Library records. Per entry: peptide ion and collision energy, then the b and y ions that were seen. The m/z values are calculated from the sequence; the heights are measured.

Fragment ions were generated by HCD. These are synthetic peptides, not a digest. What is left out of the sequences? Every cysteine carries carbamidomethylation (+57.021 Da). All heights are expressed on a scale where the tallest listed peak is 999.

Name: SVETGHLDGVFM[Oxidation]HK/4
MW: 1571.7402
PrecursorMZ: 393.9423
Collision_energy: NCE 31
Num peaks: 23
147.113 295 y1
187.108 542 b2
284.172 289 y2
289.641 192 y4^2
339.176 8 y5^2
367.686 175 y6^2
386.190 84 y10^3
419.873 69 y11^3
420.198 136 b8^2
425.200 349 y7^2
431.207 151 y3
476.219 82 b13^3
481.742 31 y8^2
550.271 235 y9^2
578.276 999 y4
578.782 149 y10^2
611.278 10 b6
629.306 265 y11^2
677.344 110 y5
734.365 116 y6
849.392 188 y7
896.411 11 b9
962.476 74 y8

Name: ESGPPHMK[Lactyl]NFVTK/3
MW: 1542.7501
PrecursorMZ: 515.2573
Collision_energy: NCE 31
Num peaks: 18
147.113 344 y1
217.082 56 b2
248.160 471 y2
303.138 24 b6^2
347.229 96 y3
470.252 64 y7^2
494.297 74 y4
538.781 311 y8^2
587.308 999 y9^2
608.340 185 y5
635.834 500 y10^2
664.345 375 y11^2
699.330 16 b12^2
707.861 87 y12^2
808.456 93 y6
939.497 144 y7
1076.556 64 y8
1173.609 79 y9

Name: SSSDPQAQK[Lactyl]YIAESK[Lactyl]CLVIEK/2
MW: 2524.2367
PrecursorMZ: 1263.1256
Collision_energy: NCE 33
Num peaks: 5
147.113 718 y1
389.239 999 y3
488.308 831 y4
673.279 884 b7
801.337 738 b8

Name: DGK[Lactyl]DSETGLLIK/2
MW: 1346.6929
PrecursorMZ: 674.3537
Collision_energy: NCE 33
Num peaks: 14
147.113 614 y1
173.056 122 b2
260.197 515 y2
373.172 604 b3
373.281 167 y3
403.164 98 b7^2
488.199 63 b4
543.386 123 y5
588.330 64 y10^2
644.434 224 y6
773.477 172 y7
860.509 391 y8
975.536 999 y9
1088.511 162 b10

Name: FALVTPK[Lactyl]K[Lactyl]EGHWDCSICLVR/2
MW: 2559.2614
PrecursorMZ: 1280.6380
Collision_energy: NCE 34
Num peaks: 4
175.119 607 y1
219.113 999 b2
332.197 979 b3
431.265 172 b4

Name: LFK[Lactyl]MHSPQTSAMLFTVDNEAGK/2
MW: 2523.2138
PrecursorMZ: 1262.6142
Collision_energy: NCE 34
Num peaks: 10
147.113 270 y1
204.134 378 y2
275.171 377 y3
461.276 999 b3
518.257 433 y5
633.284 589 y6
729.375 543 b5
816.407 787 b6
980.468 282 y9
1125.532 543 b19^2

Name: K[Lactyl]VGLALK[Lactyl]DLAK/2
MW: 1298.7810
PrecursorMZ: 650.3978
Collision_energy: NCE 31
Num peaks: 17
147.113 342 y1
218.150 73 y2
300.192 339 b2
357.213 469 b3
446.261 174 y4
470.297 63 b4
485.284 25 b8^2
541.334 34 b5
541.826 14 b9^2
646.377 157 y5
654.419 19 b6
759.461 194 y6
830.498 264 y7
943.582 52 y8
1000.604 999 y9
1082.646 6 b9
1099.672 200 y10

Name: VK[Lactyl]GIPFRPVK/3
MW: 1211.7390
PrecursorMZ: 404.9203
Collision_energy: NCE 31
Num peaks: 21
147.113 220 y1
172.121 21 y3^2
300.192 193 b2
323.705 3 y5^2
343.234 170 y3
357.213 132 b3
372.232 999 y6^2
428.774 33 y7^2
435.763 53 b7^2
457.285 128 y8^2
470.297 99 b4
484.290 51 b8^2
499.335 50 y4
533.824 19 b9^2
557.343 315 y9^2
646.404 76 y5
743.456 794 y6
856.540 29 y7
870.520 2 b7
913.562 36 y8
967.572 28 b8